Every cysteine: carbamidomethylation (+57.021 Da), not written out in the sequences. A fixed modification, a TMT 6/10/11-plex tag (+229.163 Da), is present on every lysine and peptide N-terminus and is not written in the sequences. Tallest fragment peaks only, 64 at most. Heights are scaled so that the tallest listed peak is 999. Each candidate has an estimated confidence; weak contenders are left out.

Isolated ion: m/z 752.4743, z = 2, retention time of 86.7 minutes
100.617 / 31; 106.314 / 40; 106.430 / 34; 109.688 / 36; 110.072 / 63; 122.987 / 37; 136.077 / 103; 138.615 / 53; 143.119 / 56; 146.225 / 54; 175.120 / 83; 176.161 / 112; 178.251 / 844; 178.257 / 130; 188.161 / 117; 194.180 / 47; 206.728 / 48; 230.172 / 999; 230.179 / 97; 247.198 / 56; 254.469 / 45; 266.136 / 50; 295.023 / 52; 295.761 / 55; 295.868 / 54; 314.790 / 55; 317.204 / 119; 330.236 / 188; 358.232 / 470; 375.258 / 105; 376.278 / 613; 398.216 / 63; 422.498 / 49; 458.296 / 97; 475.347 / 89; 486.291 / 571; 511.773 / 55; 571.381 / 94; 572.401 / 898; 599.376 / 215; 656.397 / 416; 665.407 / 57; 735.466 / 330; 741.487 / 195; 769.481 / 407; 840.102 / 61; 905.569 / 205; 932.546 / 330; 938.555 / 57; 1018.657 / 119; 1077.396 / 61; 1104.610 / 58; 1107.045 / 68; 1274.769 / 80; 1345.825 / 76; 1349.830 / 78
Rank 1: QQLGLYPVK, probability 0.99
Mods: only the fixed ones | Molecular formula: C65[13C]8H120N14[15N]2O17 | Theoretical neutral mass: 1502.9226 Da | Explained intensity: 66% | Bond coverage: 8 of 8 | Protein match: Efflux transporter, RND family, MFP subunit (Dhaf_4521, B8FWM4) | Species: Desulfitobacterium hafniense | Specificity: one end was not made by the enzyme | Stretches of unproven order: none
Peak identities: Imm-Y 136.077, cleaved tag 230.172, a1 330.236, b1 358.232, y1 376.278, a2 458.296, y2 475.347, b2 486.291, a3 571.381, y3 572.401, b3 599.376, b4 656.397, y4 735.466, a5 741.487, b5 769.481, y6 905.569, b6 932.546, y7 1018.657

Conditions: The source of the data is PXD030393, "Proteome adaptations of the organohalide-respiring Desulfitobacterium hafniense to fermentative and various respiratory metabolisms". Sample origin: Desulfitobacterium hafniense DCB-2. Proteins were subjected to digestion with trypsin. MS instrument: Orbitrap Fusion Lumos | fragmentation: HCD.